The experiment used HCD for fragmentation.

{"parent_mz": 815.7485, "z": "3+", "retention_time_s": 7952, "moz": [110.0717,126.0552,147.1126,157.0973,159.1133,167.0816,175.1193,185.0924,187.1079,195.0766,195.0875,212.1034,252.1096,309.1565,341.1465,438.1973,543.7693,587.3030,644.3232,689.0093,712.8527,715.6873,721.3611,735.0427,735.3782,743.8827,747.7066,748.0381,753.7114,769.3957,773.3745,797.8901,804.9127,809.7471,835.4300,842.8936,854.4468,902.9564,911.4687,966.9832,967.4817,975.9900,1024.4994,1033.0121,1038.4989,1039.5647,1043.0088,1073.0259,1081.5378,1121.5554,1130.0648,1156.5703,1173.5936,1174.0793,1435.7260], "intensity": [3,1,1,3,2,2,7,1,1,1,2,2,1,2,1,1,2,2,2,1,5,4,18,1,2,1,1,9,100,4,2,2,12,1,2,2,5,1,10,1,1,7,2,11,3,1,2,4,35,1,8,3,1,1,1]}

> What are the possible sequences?
  VSPPNENVAIHNPFRPWWER [99%]

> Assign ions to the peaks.
110.0717 [immonium H]; 157.0973 [internal SP-CO]; 159.1133 [a2]; 167.0816 [internal SP-H2O]; 175.1193 [y1]; 185.0924 [internal SP]; 187.1079 [b2]; 212.1034 [internal PN]; 252.1096 [internal HN]; 309.1565 [internal PPN]; 341.1465 [internal PNE]; 438.1973 [internal PPNE]; 587.3030 [y8++]; 644.3232 [y9++]; 712.8527 [y10++]; 721.3611 [y17+++]; 753.7114 [y18+++]; 769.3957 [y11++]; 773.3745 [y5]; 804.9127 [y12++]; 809.7471 [parent-H2O+++]; 854.4468 [y13++]; 902.9564 [y14-NH3++]; 911.4687 [y14++]; 966.9832 [y15-H2O++]; 967.4817 [y15-NH3++]; 975.9900 [y15++]; 1024.4994 [y16-NH3++]; 1033.0121 [y16++]; 1073.0259 [y17-NH3++]; 1081.5378 [y17++]; 1121.5554 [y18-NH3++]; 1130.0648 [y18++]; 1156.5703 [y8-NH3]; 1173.5936 [y8]